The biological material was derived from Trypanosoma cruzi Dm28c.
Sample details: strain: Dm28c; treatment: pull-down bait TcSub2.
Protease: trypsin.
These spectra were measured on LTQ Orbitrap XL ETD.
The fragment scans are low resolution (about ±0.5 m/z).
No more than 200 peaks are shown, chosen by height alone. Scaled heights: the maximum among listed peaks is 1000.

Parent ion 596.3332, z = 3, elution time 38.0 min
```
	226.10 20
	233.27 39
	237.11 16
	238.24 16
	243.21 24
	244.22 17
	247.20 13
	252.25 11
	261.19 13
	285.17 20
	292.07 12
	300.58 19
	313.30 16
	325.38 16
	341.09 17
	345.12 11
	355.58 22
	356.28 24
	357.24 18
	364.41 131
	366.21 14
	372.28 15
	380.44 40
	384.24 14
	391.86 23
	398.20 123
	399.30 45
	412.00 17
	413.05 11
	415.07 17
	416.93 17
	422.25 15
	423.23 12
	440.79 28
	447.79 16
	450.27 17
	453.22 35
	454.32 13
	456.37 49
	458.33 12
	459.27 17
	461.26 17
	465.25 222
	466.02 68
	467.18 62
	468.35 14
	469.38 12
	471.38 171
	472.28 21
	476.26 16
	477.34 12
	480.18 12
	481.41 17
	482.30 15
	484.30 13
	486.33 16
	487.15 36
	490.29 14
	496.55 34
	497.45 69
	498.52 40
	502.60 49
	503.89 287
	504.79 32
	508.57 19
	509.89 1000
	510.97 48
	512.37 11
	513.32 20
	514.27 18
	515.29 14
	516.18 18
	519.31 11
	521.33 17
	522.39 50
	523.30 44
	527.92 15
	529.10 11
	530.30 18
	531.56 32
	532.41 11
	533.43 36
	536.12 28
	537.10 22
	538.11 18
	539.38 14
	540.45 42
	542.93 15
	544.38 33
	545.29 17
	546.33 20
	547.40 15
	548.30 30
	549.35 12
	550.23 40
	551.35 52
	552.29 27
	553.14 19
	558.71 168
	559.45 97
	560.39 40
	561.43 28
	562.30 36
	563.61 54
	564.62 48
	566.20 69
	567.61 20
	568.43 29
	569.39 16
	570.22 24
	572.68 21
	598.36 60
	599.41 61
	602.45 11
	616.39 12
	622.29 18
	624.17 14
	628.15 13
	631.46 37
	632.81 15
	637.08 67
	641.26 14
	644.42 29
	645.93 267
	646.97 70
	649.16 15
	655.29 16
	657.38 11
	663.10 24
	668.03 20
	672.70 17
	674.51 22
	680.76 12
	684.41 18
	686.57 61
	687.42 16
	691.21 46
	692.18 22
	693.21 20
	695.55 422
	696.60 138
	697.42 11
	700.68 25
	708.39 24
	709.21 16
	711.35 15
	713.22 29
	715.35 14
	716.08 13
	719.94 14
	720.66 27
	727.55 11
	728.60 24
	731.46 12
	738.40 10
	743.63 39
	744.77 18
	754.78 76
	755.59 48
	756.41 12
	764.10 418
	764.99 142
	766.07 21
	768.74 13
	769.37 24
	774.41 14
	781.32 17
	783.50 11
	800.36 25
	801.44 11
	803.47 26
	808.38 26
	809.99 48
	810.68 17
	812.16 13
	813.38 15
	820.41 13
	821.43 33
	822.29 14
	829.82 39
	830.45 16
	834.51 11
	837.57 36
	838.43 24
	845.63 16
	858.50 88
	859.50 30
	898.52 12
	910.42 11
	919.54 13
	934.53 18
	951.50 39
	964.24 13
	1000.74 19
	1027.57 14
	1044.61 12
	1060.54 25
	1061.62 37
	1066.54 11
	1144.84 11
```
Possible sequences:
1. LFHVFVDSDKKPQVK (confidence 0.99)
Formula: C84H131N21O22
Monoisotopic mass: 1785.9778 Da
Intensity explained: 40%
Backbone bonds with an ion: 9 of 14
From protein: Trans-sialidase (TCDM_03085, V5DL56)
Position in protein: 249-263
Precursor neutral mass: 1785.978 Da
Peak identities: 471.38: y4 | 599.41: y5 | 364.41: y6++ | 465.25: y8++ | 645.93: y11++ | 695.55: y12++ | 764.10: y13++ | 509.89: y13+++ | 558.71: y14+++ | 398.20: b3 | 644.42: b5 | 858.50: b7 | 1060.54: b9 | 356.28: y3-H2O | 243.21: b2-H2O | 399.30: b3 iso1 | 472.28: y4 iso1 | 859.50: b7 iso1